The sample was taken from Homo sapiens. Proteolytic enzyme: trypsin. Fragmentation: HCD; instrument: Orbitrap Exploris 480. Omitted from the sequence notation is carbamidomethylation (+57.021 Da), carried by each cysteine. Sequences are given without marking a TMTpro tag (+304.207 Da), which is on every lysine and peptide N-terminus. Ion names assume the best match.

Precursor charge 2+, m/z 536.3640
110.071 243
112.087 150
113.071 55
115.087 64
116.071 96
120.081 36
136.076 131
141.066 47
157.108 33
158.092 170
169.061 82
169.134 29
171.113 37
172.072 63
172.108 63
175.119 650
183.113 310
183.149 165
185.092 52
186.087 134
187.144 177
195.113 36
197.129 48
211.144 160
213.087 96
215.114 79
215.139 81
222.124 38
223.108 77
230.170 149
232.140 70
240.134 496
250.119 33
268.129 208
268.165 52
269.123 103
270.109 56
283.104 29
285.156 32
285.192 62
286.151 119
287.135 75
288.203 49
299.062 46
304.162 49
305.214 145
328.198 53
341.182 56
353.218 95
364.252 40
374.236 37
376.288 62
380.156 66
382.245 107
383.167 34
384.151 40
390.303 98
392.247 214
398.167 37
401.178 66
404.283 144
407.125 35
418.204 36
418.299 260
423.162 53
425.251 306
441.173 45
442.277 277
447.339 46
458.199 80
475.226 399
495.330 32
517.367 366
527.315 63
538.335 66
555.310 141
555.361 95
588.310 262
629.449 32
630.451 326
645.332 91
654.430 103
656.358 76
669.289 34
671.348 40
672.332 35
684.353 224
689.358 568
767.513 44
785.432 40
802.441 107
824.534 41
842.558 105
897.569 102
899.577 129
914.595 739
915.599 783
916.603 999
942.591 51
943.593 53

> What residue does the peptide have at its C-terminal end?
Arginine [R].

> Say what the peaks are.
112.087 -> imm R-NH3 | 157.108 -> y1-H2O | 158.092 -> y1-NH3 | 175.119 -> y1 | 215.114 -> y2-NH3 | 232.140 -> y2 | 268.165 -> internal-PLG | 305.214 -> cleaved tag | 328.198 -> y3-NH3 | 390.303 -> a1 | 418.299 -> b1 | 425.251 -> y4-NH3 | 442.277 -> y4 | 517.367 -> b2 | 538.335 -> y5-NH3 | 555.361 -> y5 | 630.451 -> b3 | 654.430 -> y6

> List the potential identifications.
LVLPLGR, 0.90

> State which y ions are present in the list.
y1, y2, y4, y5 and y6.